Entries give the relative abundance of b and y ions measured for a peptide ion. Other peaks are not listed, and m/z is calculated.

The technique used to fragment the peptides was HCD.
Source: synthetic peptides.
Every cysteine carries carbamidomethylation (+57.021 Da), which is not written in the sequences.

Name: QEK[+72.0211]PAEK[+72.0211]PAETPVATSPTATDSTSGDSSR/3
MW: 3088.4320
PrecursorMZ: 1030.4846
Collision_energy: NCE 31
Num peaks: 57
175.119 27 y1
258.108 42 b2
262.151 25 y2
349.183 150 y3
355.159 35 y7++
458.225 406 b3
464.210 27 y4
478.240 53 b7++
506.713 7 y10++
521.231 104 y5
526.767 36 b8++
542.231 21 y11++
555.277 16 b4
562.285 33 b9++
608.263 159 y6
626.314 144 b5
626.806 33 b10++
641.281 353 y13++
677.330 106 b11++
684.797 105 y14++
709.311 94 y7
725.857 2 b12++
735.321 30 y15++
755.357 269 b6
770.840 41 y16++
775.391 13 b13++
796.343 279 y8
810.909 5 b14++
868.900 208 y18++
904.949 6 b16++
911.370 158 y9
919.424 54 y19++
955.473 650 b7
1012.418 399 y10
1039.518 2 b19++
1052.526 43 b8
1067.990 137 y22++
1083.455 118 y11
1123.563 62 b9
1168.048 29 y23++
1184.503 58 y12
1252.606 91 b10
1268.088 5 y25++
1281.555 999 y13
1316.615 21 y26++
1353.653 174 b11
1368.587 210 y14
1416.673 7 y27++
1469.635 211 y15
1540.672 127 y16
1549.774 18 b13
1620.812 12 b14
1639.741 16 y17
1721.859 3 b15
1736.793 116 y18
1808.891 14 b16
1837.841 14 y19

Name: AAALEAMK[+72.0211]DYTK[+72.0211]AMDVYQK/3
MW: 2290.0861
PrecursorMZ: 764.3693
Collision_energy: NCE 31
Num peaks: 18
143.081 468 b2
147.113 591 y1
214.119 921 b3
275.171 316 y2
327.203 115 b4
438.235 976 y3
456.245 258 b5
527.766 115 y8++
537.303 421 y4
619.292 110 b11++
652.330 222 y5
783.371 360 y6
854.408 999 y7
1054.524 376 y8
1136.529 32 b10
1155.571 110 y9
1237.577 61 b11
1318.635 287 y10

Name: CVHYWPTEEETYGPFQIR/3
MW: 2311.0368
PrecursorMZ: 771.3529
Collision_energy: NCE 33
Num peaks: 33
175.119 114 y1
260.106 7 b2
288.203 75 y2
330.695 119 y5++
359.206 27 y6++
373.658 18 b5++
397.165 232 b3
416.262 70 y3
422.184 18 b6++
440.737 18 y7++
472.708 15 b7++
537.229 26 b8++
560.229 312 b4
563.330 96 y4
601.750 34 b9++
660.383 467 y5
666.272 11 b10++
716.796 22 b11++
717.404 999 y6
746.308 396 b5
798.327 5 b12++
843.361 35 b6
880.468 444 y7
944.408 53 b7
981.515 268 y8
1073.451 139 b8
1110.558 95 y9
1202.494 99 b9
1239.600 52 y10
1331.536 55 b10
1368.643 16 y11
1432.584 27 b11
1652.669 8 b13

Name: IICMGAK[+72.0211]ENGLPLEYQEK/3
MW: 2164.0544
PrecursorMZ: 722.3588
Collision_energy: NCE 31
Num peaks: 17
147.113 82 y1
227.175 167 b2
276.155 76 y2
404.214 66 y3
423.714 2 b7++
453.732 393 y7++
510.274 16 y8++
567.277 205 y4
575.268 35 b5
646.305 33 b6
696.320 186 y5
809.404 102 y6
906.457 999 y7
1076.562 35 y9
1146.528 4 b10
1190.605 24 y10
1319.648 8 y11

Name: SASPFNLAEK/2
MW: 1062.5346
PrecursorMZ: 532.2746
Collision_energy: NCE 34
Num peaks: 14
147.113 593 y1
159.076 999 b2
246.108 214 b3
276.155 124 y2
343.161 29 b4
347.193 187 y3
409.724 833 y7++
453.240 116 y8++
460.277 277 y4
490.230 138 b5
574.320 461 y5
721.388 594 y6
818.441 701 y7
905.473 226 y8

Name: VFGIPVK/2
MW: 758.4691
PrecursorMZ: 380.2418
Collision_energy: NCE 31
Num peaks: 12
147.113 202 y1
246.181 52 y2
247.144 128 b2
304.166 46 b3
330.708 45 y6++
343.234 999 y3
417.250 32 b4
456.318 52 y4
513.340 650 y5
514.302 18 b5
613.371 4 b6
660.408 642 y6

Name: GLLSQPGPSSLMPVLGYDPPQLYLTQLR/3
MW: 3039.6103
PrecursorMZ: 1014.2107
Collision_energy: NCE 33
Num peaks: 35
171.113 38 b2
175.119 49 y1
284.197 61 b3
288.203 32 y2
371.229 33 b4
416.262 32 y3
499.287 26 b5
517.309 94 y4
517.803 7 y8++
566.330 122 y9++
596.340 10 b6
614.856 715 y10++
630.393 92 y5
793.457 174 y6
837.446 7 b9
906.541 132 y7
924.479 6 b10
1002.535 10 y17++
1034.599 81 y8
1037.563 61 b11
1131.652 269 y9
1168.603 97 b12
1194.635 5 y21++
1228.705 999 y10
1265.656 6 b13
1271.672 7 y23++
1343.732 97 y11
1364.724 36 b14
1506.795 23 y12
1534.830 8 b16
1563.817 86 y13
1676.901 17 y14
1775.969 5 y15
1812.920 8 b18
1873.022 21 y16

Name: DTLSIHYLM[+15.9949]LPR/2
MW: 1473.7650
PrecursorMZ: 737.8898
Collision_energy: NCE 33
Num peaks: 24
175.119 236 y1
217.082 422 b2
272.172 253 y2
330.166 221 b3
385.256 124 y3
417.198 343 b4
473.252 743 y7++
529.794 109 y8++
530.282 75 b5
532.291 133 y4
573.310 221 y9++
629.852 142 y10++
645.375 334 y5
667.341 266 b6
680.376 113 y11++
808.439 791 y6
830.404 141 b7
943.488 89 b8
945.497 999 y7
1058.582 228 y8
1090.524 79 b9
1145.614 316 y9
1203.608 40 b10
1258.698 56 y10

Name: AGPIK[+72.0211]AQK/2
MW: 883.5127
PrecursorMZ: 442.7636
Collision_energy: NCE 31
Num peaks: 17
129.066 172 b2
147.113 184 y1
226.119 92 b3
275.171 44 y2
330.208 25 y5++
339.203 14 b4
346.208 154 y3
369.711 15 b7++
378.734 999 y6++
407.245 187 y7++
539.319 28 b5
546.325 398 y4
610.356 81 b6
659.409 191 y5
738.414 24 b7
756.461 135 y6
813.483 86 y7

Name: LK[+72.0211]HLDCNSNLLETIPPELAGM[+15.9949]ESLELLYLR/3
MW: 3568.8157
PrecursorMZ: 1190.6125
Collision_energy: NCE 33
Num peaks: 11
175.119 412 y1
288.203 97 y2
314.207 80 b2
451.266 162 y3
677.434 123 y5
875.458 141 y15++
923.985 999 y16++
1006.593 140 y8
1024.012 159 b17++
1339.693 110 y11
1846.962 272 y16

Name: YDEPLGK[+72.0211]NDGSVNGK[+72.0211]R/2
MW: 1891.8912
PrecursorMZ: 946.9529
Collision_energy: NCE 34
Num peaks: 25
175.119 170 y1
279.098 339 b2
375.235 53 y2
408.140 127 b3
432.257 195 y3
505.193 80 b4
546.299 251 y4
618.277 41 b5
638.318 26 y11++
645.368 120 y5
675.298 18 b6
694.860 24 y12++
732.400 87 y6
743.386 467 y13++
789.421 659 y7
807.908 12 y14++
865.421 10 y15++
875.415 31 b7
904.448 318 y8
1018.491 827 y9
1218.607 275 y10
1275.629 999 y11
1388.713 194 y12
1485.766 259 y13
1614.808 16 y14

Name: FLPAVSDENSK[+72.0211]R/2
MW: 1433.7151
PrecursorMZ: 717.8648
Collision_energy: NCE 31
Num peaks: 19
175.119 271 y1
261.160 214 b2
358.213 58 b3
410.693 10 y6++
429.250 82 b4
462.267 60 y3
503.744 5 y8++
528.318 57 b5
576.310 110 y4
587.789 999 y10++
615.350 10 b6
705.353 204 y5
730.377 8 b7
820.380 237 y6
907.412 715 y7
1006.480 561 y8
1060.495 5 b10
1077.517 271 y9
1174.570 445 y10

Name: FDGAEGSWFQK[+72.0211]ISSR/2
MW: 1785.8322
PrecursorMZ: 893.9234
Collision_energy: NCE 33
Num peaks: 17
175.119 326 y1
262.151 132 y2
263.103 328 b2
320.124 694 b3
349.183 708 y3
391.161 122 b4
462.267 385 y4
520.204 67 b5
662.383 361 y5
790.442 468 y6
937.510 838 y7
1123.589 655 y8
1210.621 336 y9
1267.643 999 y10
1396.686 471 y11
1467.723 75 y12
1524.744 129 y13

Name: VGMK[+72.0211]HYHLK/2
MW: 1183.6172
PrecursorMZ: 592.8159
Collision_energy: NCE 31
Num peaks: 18
147.113 999 y1
157.097 294 b2
260.197 335 y2
397.256 307 y3
463.221 367 b7++
488.254 76 b4
514.771 166 y7++
519.763 139 b8++
543.282 682 y8++
560.319 198 y4
625.313 138 b5
697.378 365 y5
788.376 112 b6
897.494 405 y6
925.435 260 b7
1028.535 59 y7
1038.519 114 b8
1085.556 114 y8